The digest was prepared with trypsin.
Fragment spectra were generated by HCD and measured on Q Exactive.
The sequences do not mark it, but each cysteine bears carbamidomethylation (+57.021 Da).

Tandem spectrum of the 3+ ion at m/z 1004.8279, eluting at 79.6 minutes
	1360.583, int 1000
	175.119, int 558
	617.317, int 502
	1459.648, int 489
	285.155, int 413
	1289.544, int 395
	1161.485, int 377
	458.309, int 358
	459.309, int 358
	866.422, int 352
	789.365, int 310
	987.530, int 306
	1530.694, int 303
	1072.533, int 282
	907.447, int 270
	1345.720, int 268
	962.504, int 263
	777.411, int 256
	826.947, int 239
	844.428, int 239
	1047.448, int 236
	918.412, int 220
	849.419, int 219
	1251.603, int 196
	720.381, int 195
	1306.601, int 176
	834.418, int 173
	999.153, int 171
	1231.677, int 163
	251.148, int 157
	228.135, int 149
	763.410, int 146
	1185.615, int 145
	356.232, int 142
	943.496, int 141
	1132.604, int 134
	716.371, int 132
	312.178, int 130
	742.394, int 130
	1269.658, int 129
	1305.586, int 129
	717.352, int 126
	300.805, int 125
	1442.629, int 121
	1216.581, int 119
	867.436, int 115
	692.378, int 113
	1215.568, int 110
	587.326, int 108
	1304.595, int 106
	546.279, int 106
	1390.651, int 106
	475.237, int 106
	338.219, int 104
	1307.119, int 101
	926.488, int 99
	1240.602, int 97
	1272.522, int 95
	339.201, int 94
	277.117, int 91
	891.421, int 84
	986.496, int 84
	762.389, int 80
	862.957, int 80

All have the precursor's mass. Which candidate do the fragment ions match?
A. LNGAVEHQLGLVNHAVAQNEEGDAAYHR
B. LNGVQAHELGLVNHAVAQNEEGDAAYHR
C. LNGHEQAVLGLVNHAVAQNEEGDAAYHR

Option B.

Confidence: 99%
Peak assignments: 175.119 is y1; 312.178 is y2; 475.237 is y3; 546.279 is y4; 617.317 is y5; 789.365 is y7; 918.412 is y8; 1047.448 is y9; 1161.485 is y10; 1289.544 is y11; 1360.583 is y12; 1459.648 is y13; 1530.694 is y14; 1215.568 is y22^2; 228.135 is b2; 285.155 is b3; 720.381 is b7; 849.419 is b8; 962.504 is b9; 1132.604 is b11; 1231.677 is b12; 1345.720 is b13; 777.411 is b15^2; 826.947 is b16^2; 926.488 is b18^2; 1272.522 is y11-17; 1442.629 is y13-17; 1306.601 is y24-17^2; 692.378 is a7; 999.153 is p-17^3